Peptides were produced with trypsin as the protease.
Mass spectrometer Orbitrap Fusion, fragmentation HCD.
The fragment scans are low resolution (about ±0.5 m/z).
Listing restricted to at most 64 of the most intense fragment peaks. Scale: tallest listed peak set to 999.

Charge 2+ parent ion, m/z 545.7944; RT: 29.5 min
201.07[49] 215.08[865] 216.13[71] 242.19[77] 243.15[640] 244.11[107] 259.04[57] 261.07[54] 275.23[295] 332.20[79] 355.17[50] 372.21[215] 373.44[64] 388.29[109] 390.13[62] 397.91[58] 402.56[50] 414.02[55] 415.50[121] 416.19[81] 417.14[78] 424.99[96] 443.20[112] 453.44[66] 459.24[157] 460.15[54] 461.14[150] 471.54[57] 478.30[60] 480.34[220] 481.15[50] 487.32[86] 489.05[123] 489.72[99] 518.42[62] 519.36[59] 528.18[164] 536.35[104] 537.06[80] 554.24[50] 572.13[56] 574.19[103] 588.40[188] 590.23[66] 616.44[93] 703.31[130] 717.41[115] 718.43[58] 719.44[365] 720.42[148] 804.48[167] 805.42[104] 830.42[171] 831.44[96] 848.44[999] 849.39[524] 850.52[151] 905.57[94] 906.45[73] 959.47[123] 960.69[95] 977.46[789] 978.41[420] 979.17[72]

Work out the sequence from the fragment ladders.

The precursor ion (m/z 545.7944, charge 2+) has a neutral mass of 1089.574 Da.

y series, C-terminal end first, starting from the mass of water plus a proton (19.018):
y2 275.23: +256.21 = a mass that would fit K/Q + K/Q
y3 388.29: +113.06 = L/I
y4 459.24: +70.95 = A
y5 588.40: +129.16 = E
y6 719.44: +131.04 = M
y7 848.44: +129.00 = E
y8 977.46: +129.02 = E
How far from the last y ion to MH+? 113.12 = L/I

b series, N-terminal end first, starting from the mass of a proton (1.007):
b2 243.15: +242.14 = a gap consistent with E + L/I, or K/Q + N
b3 372.21: +129.06 = E
b? 703.31: +331.10 = an unread stretch
The gap from the last b ion to the whole peptide (MH+, less water) is 369.26, which corresponds to an unread stretch

From these steps alone: LEEMEAL{256.21}. Leu and Ile weigh the same, so both are written L.

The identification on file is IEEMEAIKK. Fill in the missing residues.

256.21 Da is KK, whose residues add up to 256.190.
Its calculated mass is 1089.574 Da, and the precursor gives 1089.574.

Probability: 0.99
Marked peaks: 275.23 is y2+, 388.29 is y3+, 459.24 is y4+, 588.40 is y5+, 719.44 is y6+, 848.44 is y7+, 424.99 is y7++, 977.46 is y8+, 243.15 is b2+, 372.21 is b3+, 703.31 is b6+, 830.42 is y7-H2O+, 959.47 is y8-H2O+, 355.17 is b3-NH3+, 215.08 is a2+, 537.06 is parent-H2O++, 460.15 is y4+ isotope, 720.42 is y6+ isotope, 849.39 is y7+ isotope, 978.41 is y8+ isotope